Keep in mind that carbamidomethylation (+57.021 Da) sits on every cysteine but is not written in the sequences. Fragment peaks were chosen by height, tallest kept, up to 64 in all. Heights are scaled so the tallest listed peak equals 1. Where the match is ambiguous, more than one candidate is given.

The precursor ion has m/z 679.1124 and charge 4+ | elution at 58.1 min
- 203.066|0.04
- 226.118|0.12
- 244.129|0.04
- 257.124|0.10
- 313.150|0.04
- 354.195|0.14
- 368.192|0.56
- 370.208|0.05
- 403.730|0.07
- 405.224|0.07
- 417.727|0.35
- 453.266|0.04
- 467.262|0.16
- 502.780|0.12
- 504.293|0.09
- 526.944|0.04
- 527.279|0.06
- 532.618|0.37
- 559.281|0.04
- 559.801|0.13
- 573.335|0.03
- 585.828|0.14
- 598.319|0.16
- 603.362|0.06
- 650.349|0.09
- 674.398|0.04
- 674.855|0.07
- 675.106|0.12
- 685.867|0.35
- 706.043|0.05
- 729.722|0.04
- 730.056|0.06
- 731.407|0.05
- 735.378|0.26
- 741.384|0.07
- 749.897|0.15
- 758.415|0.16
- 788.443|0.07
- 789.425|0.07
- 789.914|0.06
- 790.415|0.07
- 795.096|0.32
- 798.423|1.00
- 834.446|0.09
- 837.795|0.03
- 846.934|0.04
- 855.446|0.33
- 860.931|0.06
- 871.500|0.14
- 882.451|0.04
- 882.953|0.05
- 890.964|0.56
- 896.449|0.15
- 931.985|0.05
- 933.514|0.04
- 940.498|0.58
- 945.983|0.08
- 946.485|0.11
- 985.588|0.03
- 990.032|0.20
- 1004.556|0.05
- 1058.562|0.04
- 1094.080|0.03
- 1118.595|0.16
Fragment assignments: 798.423 (y13 2+), 940.498 (y16 2+), 890.964 (y15 2+), 368.192 (b7 2+), 532.618 (y13 3+), 685.867 (y11 2+), 417.727 (b8 2+), 855.446 (y14 2+), 795.096 (y21 3+), 735.378 (b7), 990.032 (y17 2+), 598.319 (b6), 467.262 (b9 2+), 1118.595 (b11), 749.897 (y12 2+), 585.828 (y9 2+), 559.801 (b11 2+), 675.106 (precursor-NH3 4+ isotope), 502.780 (b10 2+), 226.118 (int. PQ), 650.349 (y10 2+), 504.293 (int. PVAHV), 834.446 (b8), 674.855 (precursor-NH3 4+), 790.415 (y13-NH3 2+ isotope), 741.384 (y12-NH3 2+), 789.425 (y13-H2O 2+), 405.224 (int. PVAH), 789.914 (y13-NH3 2+), 527.279 (b5), 603.362 (int. PVAHVV), 730.056 (y19 3+ isotope), 370.208 (int. QLQ), 1004.556 (b10), 882.953 (y15-NH3 2+ isotope), 931.985 (y16-NH3 2+), 706.043 (y18 3+), 203.066 (b2), 1058.562 (y18 2+), 882.451 (y15-NH3 2+), 313.150 (b3-H2O), 933.514 (b9), 244.129 (int. DK), 846.934 (y14-NH3 2+), 729.722 (y19 3+), 837.795 (y22 3+), 1094.080 (y19 2+)
Candidates:
#1 SDKPVAHVVANPQAEGQLQWLNRR	99%
Modifications: none | Theoretical neutral mass: 2712.4208 Da | Precursor error: -0.1 ppm | Intensity explained: 85% | Bonds covered: 13 of 23 | Precursor neutral mass: 2712.420 Da

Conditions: The sample was prepared from Homo sapiens. Ions fragmented via HCD.